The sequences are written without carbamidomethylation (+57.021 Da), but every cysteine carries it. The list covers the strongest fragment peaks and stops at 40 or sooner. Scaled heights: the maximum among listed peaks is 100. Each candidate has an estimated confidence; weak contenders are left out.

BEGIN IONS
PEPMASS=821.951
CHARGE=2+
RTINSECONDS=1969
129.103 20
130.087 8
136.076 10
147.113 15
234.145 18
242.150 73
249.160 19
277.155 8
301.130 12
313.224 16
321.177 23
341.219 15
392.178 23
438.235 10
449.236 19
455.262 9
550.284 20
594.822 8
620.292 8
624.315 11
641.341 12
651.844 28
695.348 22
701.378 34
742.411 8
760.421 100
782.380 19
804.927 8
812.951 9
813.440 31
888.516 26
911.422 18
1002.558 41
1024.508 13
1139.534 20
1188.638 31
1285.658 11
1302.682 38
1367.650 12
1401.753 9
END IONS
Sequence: AGIVNWNKPLTGASSK [0.99]
PTMs: none
Chemical formula: C73H119N21O22
Bonds covered: 11 of 15
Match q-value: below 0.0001
Observed mass: 1641.887 Da
Stretches of unproven order: A1-I3, P9-L10, G12-A13
Fragment matches: 760.42: y8 | 242.15: b3 | 1002.56: y10 | 1302.68: y12 | 701.38: y13^2 | 813.44: precursor-NH3^2 | 1188.64: y11 | 651.84: y12^2 | 888.52: y9 | 321.18: y3 | 129.10: y1-H2O | 550.28: y6 | 449.24: y5 | 234.15: y2 | 313.22: a4 | 147.11: y1 | 341.22: b4 | 641.34: b6 | 301.13: int. NW | 1285.66: y12-NH3 | 624.32: b6-NH3 | 438.24: b5-NH3 | 812.95: precursor-H2O^2 | 1401.75: y13 | 455.26: b5 | 594.82: y11^2 | 742.41: y8-H2O | 130.09: y1-NH3

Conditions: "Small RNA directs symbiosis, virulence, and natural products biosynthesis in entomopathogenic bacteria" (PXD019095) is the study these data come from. Species of origin: Photorhabdus laumondii. Protein cleavage by trypsin. Tandem mass spectra were obtained on Q Exactive.